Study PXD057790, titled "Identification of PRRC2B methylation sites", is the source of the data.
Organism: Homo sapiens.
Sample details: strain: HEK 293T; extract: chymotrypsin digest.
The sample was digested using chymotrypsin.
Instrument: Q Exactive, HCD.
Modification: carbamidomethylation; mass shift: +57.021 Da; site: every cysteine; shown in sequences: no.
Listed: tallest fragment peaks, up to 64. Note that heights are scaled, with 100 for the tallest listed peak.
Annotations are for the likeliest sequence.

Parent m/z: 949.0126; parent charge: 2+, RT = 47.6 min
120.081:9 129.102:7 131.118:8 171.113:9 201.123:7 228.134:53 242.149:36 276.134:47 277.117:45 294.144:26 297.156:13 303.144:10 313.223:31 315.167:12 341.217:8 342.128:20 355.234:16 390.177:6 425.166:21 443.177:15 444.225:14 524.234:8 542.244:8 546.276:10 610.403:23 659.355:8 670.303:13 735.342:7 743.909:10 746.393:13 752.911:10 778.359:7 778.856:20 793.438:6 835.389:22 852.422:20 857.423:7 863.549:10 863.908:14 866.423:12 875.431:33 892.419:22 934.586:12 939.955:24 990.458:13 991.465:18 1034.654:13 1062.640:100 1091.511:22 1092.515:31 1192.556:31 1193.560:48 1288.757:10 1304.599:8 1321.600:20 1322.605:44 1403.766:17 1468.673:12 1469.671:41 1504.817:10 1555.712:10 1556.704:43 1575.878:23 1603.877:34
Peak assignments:
* 294.144 = y2
* 835.389 = y7
* 242.149 = b2
* 355.234 = b3
* 610.403 = b5
* 863.549 = b8
* 934.586 = b9
* 1062.640 = b10
* 1288.757 = b12
* 1403.766 = b13
* 1504.817 = b14
* 752.911 = b14²⁺
* 1603.877 = b15
* 276.134 = y2-H2O
* 277.117 = y2-NH3
* 743.909 = b14-H2O²⁺
* 793.438 = b15-H2O²⁺
* 1034.654 = a10
* 1575.878 = a15
* 297.156 = int(AQP)
* 342.128 = int(PED)
* 443.177 = int(PEDT)
* 542.244 = int(PEDTV)
* 670.303 = int(PEDTVQ)
* 120.081 = Imm-F
Leading candidate: IQLVRPGVAQPEDTVQF (near certain, 99%)
Formula: C85H137N23O26 | Error: +0.1 ppm | Source protein: Large ribosomal subunit protein uL23m (MRPL23, Q16540) | Precursor neutral mass: 1896.011 Da | Residues whose order the peaks leave open: I1-Q2, V4-R5, P6-V8, P11-E12, Q16-F17
Another precursor seems to contribute: IGGLSFETTDESLRSHF, charge 2, m/z 948.46; its peaks: b2 171.113, b3 228.134, y2 303.144, b4 341.217, y3 390.177, y4 546.276, y6 746.393, y9 1091.511, y10 1192.556, y11 1321.600, y12 1468.673, y13 1555.712